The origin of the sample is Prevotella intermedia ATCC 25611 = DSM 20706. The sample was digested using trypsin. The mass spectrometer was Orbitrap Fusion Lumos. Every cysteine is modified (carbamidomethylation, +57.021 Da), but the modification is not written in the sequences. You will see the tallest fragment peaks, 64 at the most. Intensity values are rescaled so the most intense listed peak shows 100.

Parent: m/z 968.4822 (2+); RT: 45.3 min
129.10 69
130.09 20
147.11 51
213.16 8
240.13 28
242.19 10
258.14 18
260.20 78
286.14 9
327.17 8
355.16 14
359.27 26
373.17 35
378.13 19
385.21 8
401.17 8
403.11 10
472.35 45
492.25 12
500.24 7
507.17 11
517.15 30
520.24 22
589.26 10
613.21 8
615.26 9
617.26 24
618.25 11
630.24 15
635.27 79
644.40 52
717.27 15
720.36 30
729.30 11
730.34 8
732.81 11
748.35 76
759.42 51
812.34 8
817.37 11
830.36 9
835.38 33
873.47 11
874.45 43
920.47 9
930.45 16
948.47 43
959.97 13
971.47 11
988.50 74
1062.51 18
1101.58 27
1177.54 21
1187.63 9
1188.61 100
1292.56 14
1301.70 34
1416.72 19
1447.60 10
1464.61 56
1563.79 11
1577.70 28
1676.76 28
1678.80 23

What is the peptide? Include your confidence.
KEDFDISINN[Deamidated]DGDLVIK
Estimated confidence: high, 99%

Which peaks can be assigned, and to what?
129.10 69 y1-H2O
130.09 20 y1-NH3
147.11 51 y1
213.16 8 internal LV
240.13 28 b2-H2O
242.19 10 y2-H2O
258.14 18 b2
260.20 78 y2
286.14 9 internal GDL
327.17 8 ?
355.16 14 b3-H2O
359.27 26 y3
373.17 35 b3
378.13 19 internal DFD
385.21 8 internal GDLV
401.17 8 internal DGDL
403.11 10 internal N[Deamidated]DGD
472.35 45 y4
492.25 12 a4
500.24 7 ?
507.17 11 internal EDFD
517.15 30 ?
520.24 22 b4
589.26 10 ?
613.21 8 ?
615.26 9 ?
617.26 24 b5-H2O
618.25 11 b5-NH3
630.24 15 ?
635.27 79 b5
644.40 52 y6
717.27 15 ?
720.36 30 a6
729.30 11 ?
730.34 8 b6-H2O
732.81 11 b13^2
748.35 76 b6
759.42 51 y7
812.34 8 ?
817.37 11 b7-H2O
830.36 9 ?
835.38 33 b7
873.47 11 ?
874.45 43 y8
920.47 9 a8
930.45 16 b8-H2O
948.47 43 b8
959.97 13 parent-NH3^2
971.47 11 y9-NH3
988.50 74 y9
1062.51 18 b9
1101.58 27 y10
1177.54 21 b10
1187.63 9 ?
1188.61 100 y11
1292.56 14 b11
1301.70 34 y12
1416.72 19 y13
1447.60 10 b13-NH3
1464.61 56 b13
1563.79 11 y14
1577.70 28 b14
1676.76 28 b15
1678.80 23 ?

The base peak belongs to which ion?
m/z 1188.61 = y11; the last 11 residues (SINNDGDLVIK), charge 1+.